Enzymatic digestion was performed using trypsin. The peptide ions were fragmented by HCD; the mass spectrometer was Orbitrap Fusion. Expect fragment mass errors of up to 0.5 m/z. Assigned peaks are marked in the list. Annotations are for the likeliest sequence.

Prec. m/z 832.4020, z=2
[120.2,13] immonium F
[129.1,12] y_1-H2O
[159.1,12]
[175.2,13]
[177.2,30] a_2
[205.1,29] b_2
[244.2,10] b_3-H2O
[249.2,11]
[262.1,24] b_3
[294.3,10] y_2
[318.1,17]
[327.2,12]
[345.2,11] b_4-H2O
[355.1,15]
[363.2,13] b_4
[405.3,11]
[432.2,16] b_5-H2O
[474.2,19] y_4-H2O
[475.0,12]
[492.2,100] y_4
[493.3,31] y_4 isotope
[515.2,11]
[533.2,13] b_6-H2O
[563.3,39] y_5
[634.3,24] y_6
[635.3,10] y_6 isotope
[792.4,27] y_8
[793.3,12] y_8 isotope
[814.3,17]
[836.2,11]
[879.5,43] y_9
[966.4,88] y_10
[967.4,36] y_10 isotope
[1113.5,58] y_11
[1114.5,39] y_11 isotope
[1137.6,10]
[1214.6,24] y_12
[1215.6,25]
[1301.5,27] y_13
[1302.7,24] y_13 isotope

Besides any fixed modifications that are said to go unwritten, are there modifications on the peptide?
No, nothing to report.

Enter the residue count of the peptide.
17 amino acid residues.

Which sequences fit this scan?
GFGTSTFSSGTAAPTFK
Certainty: 0.99

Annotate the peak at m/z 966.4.
The ion y_10 accounts for m/z 966.4: the last 10 residues (SSGTAAPTFK), charge 1+.